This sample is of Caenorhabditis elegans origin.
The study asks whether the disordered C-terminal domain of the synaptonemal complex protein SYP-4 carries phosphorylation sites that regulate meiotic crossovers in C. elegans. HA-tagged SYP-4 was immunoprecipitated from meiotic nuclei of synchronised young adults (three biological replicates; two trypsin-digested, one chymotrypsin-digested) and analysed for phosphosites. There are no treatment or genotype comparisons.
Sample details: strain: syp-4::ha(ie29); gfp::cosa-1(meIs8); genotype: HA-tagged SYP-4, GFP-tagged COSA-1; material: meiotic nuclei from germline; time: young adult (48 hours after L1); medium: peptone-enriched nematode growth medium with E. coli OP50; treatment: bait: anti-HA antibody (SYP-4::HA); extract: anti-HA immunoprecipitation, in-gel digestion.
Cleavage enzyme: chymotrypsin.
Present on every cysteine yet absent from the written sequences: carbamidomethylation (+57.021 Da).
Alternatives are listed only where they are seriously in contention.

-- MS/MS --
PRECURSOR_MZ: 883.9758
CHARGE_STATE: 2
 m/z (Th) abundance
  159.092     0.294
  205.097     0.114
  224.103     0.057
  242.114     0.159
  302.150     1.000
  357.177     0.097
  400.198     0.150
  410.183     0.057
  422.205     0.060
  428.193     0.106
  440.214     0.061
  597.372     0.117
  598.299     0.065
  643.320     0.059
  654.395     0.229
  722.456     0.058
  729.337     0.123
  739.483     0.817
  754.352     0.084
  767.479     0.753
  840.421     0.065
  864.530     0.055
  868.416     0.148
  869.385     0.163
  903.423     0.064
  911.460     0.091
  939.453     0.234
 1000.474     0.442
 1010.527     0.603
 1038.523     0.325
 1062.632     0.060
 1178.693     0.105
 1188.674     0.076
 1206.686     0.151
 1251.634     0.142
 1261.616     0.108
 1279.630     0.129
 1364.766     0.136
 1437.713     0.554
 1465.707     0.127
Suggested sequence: RVIVEGLPPTGSWQDL
Estimated confidence: 0.90
Lower-ranked matches: n/a
Modified residues: none; Chemical formula: C80H127N21O24; Calculated mass: 1765.9363 Da; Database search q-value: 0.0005; From protein: Probable splicing factor, arginine/serine-rich 3 (rsp-3, Q9NEW6); Location: 124-139; Precursor neutral mass: 1765.937 Da; Residues the ladder does not order: R1-E5, P9-T10, G11-S12, W13-L16
Fragment assignments: 159.092: Imm-W | 357.177: y3-H2O+ | 440.214: PPTGS internal | 597.372: b5+ | 654.395: b6+ | 739.483: a7+ | 767.479: b7+ | 864.530: b8+ | 903.423: y8+ | 1000.474: y9+ | 1062.632: b10+ | 1178.693: a12+ | 1188.674: b12-H2O+ | 1206.686: b12+